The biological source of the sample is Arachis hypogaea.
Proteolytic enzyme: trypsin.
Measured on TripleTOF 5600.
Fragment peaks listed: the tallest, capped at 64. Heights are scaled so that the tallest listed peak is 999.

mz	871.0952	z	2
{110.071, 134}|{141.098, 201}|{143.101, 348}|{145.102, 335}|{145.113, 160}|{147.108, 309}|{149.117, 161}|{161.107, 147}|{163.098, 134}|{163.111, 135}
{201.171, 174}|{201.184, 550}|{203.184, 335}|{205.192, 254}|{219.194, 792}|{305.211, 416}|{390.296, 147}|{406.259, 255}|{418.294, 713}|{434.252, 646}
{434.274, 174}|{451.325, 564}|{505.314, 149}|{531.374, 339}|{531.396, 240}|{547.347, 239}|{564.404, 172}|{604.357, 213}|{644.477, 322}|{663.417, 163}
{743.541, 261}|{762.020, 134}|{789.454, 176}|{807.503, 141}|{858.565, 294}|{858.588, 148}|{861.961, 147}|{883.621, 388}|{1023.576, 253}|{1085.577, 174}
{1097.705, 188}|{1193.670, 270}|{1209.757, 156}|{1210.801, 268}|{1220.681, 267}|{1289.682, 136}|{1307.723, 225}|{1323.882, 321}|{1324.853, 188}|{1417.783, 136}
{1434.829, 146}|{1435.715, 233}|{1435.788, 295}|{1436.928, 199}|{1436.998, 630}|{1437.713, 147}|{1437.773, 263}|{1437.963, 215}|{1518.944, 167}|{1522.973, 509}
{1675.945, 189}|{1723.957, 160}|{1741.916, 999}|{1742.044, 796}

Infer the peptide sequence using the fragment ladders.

Precursor: m/z 871.0952; charge: 2+; neutral mass: 1740.176 Da.

For the y series, read from the C-terminus and start from water plus a proton (19.018):
y1 451.325: +432.307 = K(+304.21)
y2 883.621: +432.296 = K(+304.21)
y4 1097.705: +214.084 = tentatively D + V, order unknown
y5 1210.801: +113.096 = L/I
y6 1323.882: +113.081 = L/I
Delta (MH+ - last y): 417.30 = L/I with the terminal +304.21

b series from the N-terminal end, starting value H+ (1.007):
b1 418.294: +417.287 = L/I with the terminal +304.21
b2 531.374: +113.080 = L/I
b3 644.477: +113.103 = L/I
b4 743.541: +99.064 = V
b5 858.565: +115.024 = D
Remainder from the last b ion to MH+ minus water: 864.61 = possibly K(+304.21) + K(+304.21)

(+304.21)-LLLVDK(+304.21)K(+304.21), calculated mass 1740.164 Da, is the peptide that was matched. Telling L from I takes more than these masses.

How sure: secure
Annotated peaks:
a1: 390.30
b1: 418.29
y1: 451.33
b2: 531.37
b3: 644.48
b4: 743.54
b5: 858.57
y2: 883.62
y4: 1097.71
y5: 1210.80
y6: 1323.88